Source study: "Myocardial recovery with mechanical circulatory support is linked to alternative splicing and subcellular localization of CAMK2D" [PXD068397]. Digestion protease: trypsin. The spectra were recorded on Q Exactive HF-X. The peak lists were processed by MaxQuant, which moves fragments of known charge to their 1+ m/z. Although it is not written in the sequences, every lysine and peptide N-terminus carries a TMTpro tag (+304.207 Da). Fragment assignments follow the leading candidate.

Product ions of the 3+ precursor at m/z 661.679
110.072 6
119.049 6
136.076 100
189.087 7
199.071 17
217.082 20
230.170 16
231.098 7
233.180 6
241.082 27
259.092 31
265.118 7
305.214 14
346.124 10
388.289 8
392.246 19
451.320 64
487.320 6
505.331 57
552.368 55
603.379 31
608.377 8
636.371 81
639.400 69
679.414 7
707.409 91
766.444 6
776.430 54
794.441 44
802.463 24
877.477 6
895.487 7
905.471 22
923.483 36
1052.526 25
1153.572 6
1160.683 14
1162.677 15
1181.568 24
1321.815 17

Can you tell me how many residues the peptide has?
It contains 12 residues.

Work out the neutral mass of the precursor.
Take the m/z, subtract 1.00728, multiply what remains by 3, and you get 1982.015 Da.

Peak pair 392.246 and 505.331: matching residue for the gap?
Delta = 113.085; match: leucine or isoleucine (L/I) (residue mass 113.084).

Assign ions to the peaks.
{"imm. Y": 136.076, "int ST": 189.087, "int SE-18": 199.071, "int SE": 217.082, "int EE-28": 231.098, "int EE-18": 241.082, "int EE": 259.092, "whole tag": 305.214, "int SEE": 346.124, "b1": 392.246, "y1": 451.320, "b2-18": 487.320, "b2": 505.331, "y2": 552.368, "a3": 608.377, "b3": 636.371, "y3": 639.400, "a4": 679.414, "b4": 707.409, "a5": 766.444, "b5-18": 776.430, "b5": 794.441, "y4": 802.463, "a6": 895.487, "b6-18": 905.471, "b6": 923.483, "b7": 1052.526, "a8": 1153.572, "b8": 1181.568}

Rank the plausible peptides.
SLMASEEEYSTK 0.99

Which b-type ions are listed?
b1, b2, b3, b4, b5, b6, b7 and b8.

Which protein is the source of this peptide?
Isoform 2 of Tropomyosin beta chain (TPM2, P07951-2), residues 206 to 217; the same sequence is also encoded elsewhere (other genes: 1).

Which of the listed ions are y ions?
y1, y2, y3 and y4.